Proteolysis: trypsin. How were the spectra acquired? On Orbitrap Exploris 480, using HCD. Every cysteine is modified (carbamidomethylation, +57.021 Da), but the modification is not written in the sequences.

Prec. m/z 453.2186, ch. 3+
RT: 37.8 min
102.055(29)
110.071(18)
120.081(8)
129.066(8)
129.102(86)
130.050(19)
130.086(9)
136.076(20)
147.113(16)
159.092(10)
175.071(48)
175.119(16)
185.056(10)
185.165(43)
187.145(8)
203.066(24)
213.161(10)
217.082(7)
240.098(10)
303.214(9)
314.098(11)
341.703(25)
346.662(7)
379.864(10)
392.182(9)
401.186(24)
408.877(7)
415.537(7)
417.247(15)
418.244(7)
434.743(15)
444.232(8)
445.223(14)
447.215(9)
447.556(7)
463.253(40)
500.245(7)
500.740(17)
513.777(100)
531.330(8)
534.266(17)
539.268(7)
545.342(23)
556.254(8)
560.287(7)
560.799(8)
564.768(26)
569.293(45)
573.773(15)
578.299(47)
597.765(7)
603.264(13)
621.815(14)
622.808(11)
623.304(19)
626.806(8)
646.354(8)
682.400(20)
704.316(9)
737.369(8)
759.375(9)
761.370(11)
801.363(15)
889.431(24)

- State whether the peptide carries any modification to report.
  The answer is no.

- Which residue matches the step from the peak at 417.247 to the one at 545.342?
  The peaks are 128.095 apart, matching lysine (K) with residue mass 128.095.

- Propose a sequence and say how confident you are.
  1) DSETGWHKIER [0.90]

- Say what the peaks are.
    102.055 Imm-E
  110.071 Imm-H
  159.092 Imm-W
  175.071 a2
  175.119 y1
  185.056 b2-H2O
  203.066 b2
  217.082 SE internal
  314.098 b3-H2O
  341.703 y5^2
  417.247 y3
  434.743 y6^2
  447.215 precursor-H2O^3
  463.253 y7^2
  513.777 y8^2
  545.342 y4
  569.293 y9-H2O^2
  578.299 y9^2
  621.815 y10^2
  682.400 y5

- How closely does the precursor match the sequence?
  Since the calculated m/z is 453.2214, the error works out to -6.1 ppm.

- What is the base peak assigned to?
  It is y8^2 at m/z 513.777: the last 8 residues (TGWHKIER), charge 2+.